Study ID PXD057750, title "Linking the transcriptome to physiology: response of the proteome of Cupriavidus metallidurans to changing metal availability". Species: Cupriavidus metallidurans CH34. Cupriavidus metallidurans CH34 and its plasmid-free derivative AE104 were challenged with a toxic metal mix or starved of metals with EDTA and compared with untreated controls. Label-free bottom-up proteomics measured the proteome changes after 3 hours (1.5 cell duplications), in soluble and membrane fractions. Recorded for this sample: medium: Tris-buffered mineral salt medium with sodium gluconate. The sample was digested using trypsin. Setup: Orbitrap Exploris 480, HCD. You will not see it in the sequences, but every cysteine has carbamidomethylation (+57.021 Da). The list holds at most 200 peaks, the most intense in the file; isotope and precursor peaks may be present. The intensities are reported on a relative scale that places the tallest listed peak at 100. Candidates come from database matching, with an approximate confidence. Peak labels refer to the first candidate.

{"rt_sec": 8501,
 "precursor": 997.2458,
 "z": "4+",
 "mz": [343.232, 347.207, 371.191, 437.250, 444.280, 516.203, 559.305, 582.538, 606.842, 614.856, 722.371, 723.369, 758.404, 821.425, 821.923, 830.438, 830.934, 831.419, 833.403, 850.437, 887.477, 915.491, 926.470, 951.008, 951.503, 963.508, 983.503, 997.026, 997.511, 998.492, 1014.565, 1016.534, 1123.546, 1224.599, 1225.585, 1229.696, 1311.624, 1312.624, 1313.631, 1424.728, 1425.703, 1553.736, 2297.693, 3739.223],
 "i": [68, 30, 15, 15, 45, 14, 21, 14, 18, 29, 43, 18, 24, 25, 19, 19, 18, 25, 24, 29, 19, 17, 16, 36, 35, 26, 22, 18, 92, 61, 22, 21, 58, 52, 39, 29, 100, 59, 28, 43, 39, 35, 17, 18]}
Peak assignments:
y3+ +PVK: 343.232
y4+ +T: 444.280
y5+ +D: 559.305
y6+ +Y: 722.371
y7+ +Q: 850.437
y8+ +L: 963.508
y9+ +C: 1123.546
y10+ +T: 1224.599
y11+ +S: 1311.624
y12+ +L: 1424.728
y13+ +E: 1553.736
b3+ +KAF: 347.207
b8+: 915.491
b9+ +V: 1014.565
b11++ +TI: 614.856
b14++ +TGE: 758.404
b16++ +GS: 830.438
b18++ +IQ: 951.008
b19++ +M: 1016.534
y7-NH3+: 833.403
b16-H2O++: 821.425
internal IQE: 371.191
y6+ isotope: 723.369
b16-H2O++ isotope: 821.923
b16++ isotope: 830.934
b18++ isotope: 951.503
y11+ isotope: 1312.624
y11+ 2nd isotope: 1313.631
Top hit: KAFPDKEVVTITGEGSIQMCIQELSTCLQYDTPVK 0.99
Modified residues: only the fixed ones
Elemental formula: C173H281N43O58S3
Error: +0.5 ppm
Backbone bonds with an ion: 19 of 34
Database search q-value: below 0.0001
Source protein: Acetolactate synthase (ilvI, Q1LPX9)
Species: Cupriavidus metallidurans
Observed mass: 3984.954 Da
Order not shown by the fragments: K1-F3, P4-V8, T10-I11, T12-E14, G15-S16, I17-Q18, C20-Q22, P33-K35